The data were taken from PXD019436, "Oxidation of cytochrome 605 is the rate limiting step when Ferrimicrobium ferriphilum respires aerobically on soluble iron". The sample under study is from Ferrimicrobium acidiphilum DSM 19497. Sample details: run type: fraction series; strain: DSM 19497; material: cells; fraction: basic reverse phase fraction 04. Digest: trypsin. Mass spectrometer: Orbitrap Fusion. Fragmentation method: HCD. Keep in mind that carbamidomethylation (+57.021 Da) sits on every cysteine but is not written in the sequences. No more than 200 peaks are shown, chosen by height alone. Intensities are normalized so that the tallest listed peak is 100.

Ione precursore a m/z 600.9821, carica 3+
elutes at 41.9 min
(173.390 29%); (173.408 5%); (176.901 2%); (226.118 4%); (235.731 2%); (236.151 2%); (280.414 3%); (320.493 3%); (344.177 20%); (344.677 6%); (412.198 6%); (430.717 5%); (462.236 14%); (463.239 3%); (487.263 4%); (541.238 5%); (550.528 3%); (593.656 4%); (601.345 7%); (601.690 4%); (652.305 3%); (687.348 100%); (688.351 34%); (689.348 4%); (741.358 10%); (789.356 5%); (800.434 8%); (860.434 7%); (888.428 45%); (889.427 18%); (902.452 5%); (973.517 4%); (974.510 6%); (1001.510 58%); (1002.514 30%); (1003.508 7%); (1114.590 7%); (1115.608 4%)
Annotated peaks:
462.236 → y3
687.348 → y5
344.177 → y5²⁺
800.434 → y6
741.358 → b6
888.428 → b7
1001.510 → b8
1114.590 → b9
860.434 → a7
973.517 → a8
226.118 → internal PQ
412.198 → internal PQW
541.238 → internal PQWE
344.677 → y5²⁺ M+1
463.239 → y3 M+1
688.351 → y5 M+1
689.348 → y5 M+2
889.427 → b7 M+1
1002.514 → b8 M+1
What it could be:
1. LVQ[Deamidated]HFDFLIPQWEK (0.80)